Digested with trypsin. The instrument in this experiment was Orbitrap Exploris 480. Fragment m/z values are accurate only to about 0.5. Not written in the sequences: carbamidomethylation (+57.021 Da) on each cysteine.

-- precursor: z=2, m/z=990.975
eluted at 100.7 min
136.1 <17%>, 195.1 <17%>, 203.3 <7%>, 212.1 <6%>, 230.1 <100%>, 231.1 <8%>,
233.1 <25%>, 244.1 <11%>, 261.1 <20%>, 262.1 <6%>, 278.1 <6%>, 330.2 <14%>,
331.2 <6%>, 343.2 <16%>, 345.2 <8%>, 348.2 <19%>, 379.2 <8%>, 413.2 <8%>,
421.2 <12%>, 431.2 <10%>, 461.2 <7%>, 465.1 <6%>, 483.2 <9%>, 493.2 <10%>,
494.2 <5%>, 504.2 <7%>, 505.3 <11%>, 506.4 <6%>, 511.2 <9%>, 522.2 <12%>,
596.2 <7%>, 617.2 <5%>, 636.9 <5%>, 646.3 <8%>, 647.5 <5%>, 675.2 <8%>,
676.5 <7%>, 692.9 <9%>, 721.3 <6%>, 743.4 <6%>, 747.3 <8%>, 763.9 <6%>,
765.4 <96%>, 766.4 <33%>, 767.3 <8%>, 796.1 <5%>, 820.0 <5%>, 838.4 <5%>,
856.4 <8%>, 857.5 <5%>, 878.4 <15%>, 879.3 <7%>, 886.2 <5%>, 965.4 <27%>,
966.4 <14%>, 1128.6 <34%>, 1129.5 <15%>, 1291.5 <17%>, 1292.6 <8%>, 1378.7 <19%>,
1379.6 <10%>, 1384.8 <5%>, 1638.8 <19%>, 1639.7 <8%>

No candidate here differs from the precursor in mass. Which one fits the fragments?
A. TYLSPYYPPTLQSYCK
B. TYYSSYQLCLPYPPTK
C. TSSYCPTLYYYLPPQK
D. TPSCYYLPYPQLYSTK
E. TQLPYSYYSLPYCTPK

E, sequence TQLPYSYYSLPYCTPK. The b and y ion matches total 1 for A, 3 for B, 0 for C, 0 for D and 15 for E.

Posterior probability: 0.99
Marked peaks: 244.1 is y(2), 345.2 is y(3), 505.3 is y(4), 765.4 is y(6), 878.4 is y(7), 965.4 is y(8), 483.2 is y(8)++, 1128.6 is y(9), 1291.5 is y(10), 646.3 is y(10)++, 1378.7 is y(11), 1638.8 is y(13), 820.0 is y(13)++, 230.1 is b(2), 343.2 is b(3), 747.3 is y(6)-H2O, 212.1 is b(2)-H2O, 136.1 is imm. Y, 766.4 is y(6) M+1, 879.3 is y(7) M+1, 966.4 is y(8) M+1, 1129.5 is y(9) M+1, 1292.6 is y(10) M+1, 1379.6 is y(11) M+1, 1639.7 is y(13) M+1